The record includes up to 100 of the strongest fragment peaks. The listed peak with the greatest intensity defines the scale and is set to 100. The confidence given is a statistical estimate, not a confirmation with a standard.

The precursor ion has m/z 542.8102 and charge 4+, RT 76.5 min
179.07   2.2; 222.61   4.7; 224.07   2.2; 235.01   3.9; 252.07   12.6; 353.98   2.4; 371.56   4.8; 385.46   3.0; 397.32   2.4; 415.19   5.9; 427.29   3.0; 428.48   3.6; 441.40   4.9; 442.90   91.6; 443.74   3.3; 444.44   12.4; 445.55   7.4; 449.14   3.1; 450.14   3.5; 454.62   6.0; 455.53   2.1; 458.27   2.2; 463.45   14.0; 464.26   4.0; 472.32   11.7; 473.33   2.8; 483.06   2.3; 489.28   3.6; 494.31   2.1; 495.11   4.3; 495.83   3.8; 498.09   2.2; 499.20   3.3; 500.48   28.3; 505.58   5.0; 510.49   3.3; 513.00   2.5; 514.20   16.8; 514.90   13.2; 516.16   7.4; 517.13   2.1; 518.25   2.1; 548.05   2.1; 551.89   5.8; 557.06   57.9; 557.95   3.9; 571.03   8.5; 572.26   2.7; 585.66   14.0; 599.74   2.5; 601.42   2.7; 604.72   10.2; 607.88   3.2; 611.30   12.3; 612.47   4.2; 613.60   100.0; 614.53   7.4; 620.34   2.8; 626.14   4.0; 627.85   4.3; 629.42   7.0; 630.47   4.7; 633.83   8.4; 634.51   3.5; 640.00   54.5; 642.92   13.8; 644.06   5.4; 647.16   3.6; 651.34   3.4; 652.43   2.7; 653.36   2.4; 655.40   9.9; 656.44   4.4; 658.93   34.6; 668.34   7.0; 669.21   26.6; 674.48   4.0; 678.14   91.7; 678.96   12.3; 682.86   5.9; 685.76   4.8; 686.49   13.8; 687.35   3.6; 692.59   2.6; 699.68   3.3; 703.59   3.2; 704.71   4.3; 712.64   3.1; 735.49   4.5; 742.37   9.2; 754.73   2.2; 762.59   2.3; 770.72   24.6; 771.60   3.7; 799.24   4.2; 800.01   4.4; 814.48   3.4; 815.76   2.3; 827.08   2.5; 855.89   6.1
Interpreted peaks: 444.44 (y3), 442.90 (y7 2+), 500.48 (y8 2+), 557.06 (y9 2+), 613.60 (y10 2+), 678.14 (y11 2+), 742.37 (y12 2+), 770.72 (y13 2+), 514.20 (y13 3+), 640.00 (y16 3+), 252.07 (b2), 415.19 (b3), 629.42 (b5), 686.49 (b6), 814.48 (b7), 472.32 (b8 2+), 642.92 (b11 2+), 655.40 (y5-NH3), 604.72 (y10-H2O 2+), 669.21 (y11-H2O 2+), 611.30 (b5-H2O), 585.66 (b10 2+ or y15 3+), 612.47 (b5-H2O isotope), 656.44 (y5-NH3 isotope), 687.35 (b6 isotope)
Match: GH[Carbamidomethyl]YTIGKEIIDLVLDRIR
Est. probability: 40%
Close rivals: [Carbamidomethyl]-GHYTIGKEIIDLVLDRIR (35%); anything else (25%)

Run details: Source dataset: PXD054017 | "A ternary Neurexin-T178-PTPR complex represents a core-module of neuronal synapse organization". Species in the dataset: Mus musculus and Rattus norvegicus. The digesting enzyme was trypsin. Fragment m/z values are accurate only to about 0.5.